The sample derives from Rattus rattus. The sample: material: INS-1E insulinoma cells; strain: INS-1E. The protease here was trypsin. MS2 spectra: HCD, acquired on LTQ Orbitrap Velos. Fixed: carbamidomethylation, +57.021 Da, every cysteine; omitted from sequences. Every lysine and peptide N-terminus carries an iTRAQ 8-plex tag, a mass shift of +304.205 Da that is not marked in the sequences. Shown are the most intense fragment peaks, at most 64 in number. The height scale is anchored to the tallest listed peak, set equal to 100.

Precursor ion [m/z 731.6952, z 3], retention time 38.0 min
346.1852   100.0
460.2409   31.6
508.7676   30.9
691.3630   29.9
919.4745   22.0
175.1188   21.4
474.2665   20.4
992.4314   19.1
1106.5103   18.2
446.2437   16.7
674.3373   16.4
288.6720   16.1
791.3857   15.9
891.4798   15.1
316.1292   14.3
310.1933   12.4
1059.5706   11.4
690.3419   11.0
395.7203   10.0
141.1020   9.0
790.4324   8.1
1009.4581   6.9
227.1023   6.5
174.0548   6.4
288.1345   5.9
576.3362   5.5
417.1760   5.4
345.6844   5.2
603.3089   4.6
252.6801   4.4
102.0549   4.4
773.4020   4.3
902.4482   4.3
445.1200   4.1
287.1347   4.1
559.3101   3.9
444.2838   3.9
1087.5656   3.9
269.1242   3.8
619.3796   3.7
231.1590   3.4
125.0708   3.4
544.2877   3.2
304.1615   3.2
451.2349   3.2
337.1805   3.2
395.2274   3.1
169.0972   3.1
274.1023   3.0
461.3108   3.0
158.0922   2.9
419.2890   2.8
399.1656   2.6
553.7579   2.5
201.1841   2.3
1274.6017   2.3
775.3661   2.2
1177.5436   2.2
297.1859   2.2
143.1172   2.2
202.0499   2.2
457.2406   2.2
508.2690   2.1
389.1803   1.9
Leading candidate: RDDVEPAPW[Dioxidation]TSEGIER
Confidence: 0.90
Modified residues: dioxidation on W9
Formula: C86[13C]7H145N26[15N]O34
Theoretical neutral mass: 2192.0652 Da
Precursor error: -0.7 ppm
Intensity explained: 86%
Backbone bonds with an ion: 14 of 15
Source protein: E3 ubiquitin-protein ligase UHRF (Uhrf2, A0ABK0LZ93)
Protein positions: 614-629
Marked peaks: 175.1188 -> y(1) +R, 304.1615 -> y(2) +E, 474.2665 -> y(4) +GI, 603.3089 -> y(5) +E, 690.3419 -> y(6) +S, 791.3857 -> y(7) +T, 1009.4581 -> y(8) +W[Dioxidation], 1106.5103 -> y(9) +P, 553.7579 -> y(9) 2+, 1177.5436 -> y(10) +A, 1274.6017 -> y(11) +P, 461.3108 -> b(1) +R, 231.1590 -> b(1) 2+, 576.3362 -> b(2) +D, 288.6720 -> b(2) 2+, 691.3630 -> b(3) +D, 346.1852 -> b(3) 2+, 790.4324 -> b(4) +V, 395.7203 -> b(4) 2+, 919.4745 -> b(5) +E, 460.2409 -> b(5) 2+, 508.7676 -> b(6) 2+ +P, 1087.5656 -> b(7) +A, 544.2877 -> b(7) 2+, 158.0922 -> y(1)-NH3, 287.1347 -> y(2)-NH3, 457.2406 -> y(4)-NH3, 992.4314 -> y(8)-NH3, 559.3101 -> b(2)-NH3, 674.3373 -> b(3)-NH3, 337.1805 -> b(3)-H2O 2+, 773.4020 -> b(4)-NH3, 902.4482 -> b(5)-NH3, 451.2349 -> b(5)-H2O 2+, 891.4798 -> a(5), 1059.5706 -> a(7), 141.1020 -> int PA-CO, 169.0972 -> int PA, 227.1023 -> int EP, 274.1023 -> int SEG, 288.1345 -> int PW[Dioxidation]-CO, 316.1292 -> int PW[Dioxidation], 399.1656 -> int PW[Dioxidation]T-H2O, 417.1760 -> int PW[Dioxidation]T, 102.0549 -> immonium E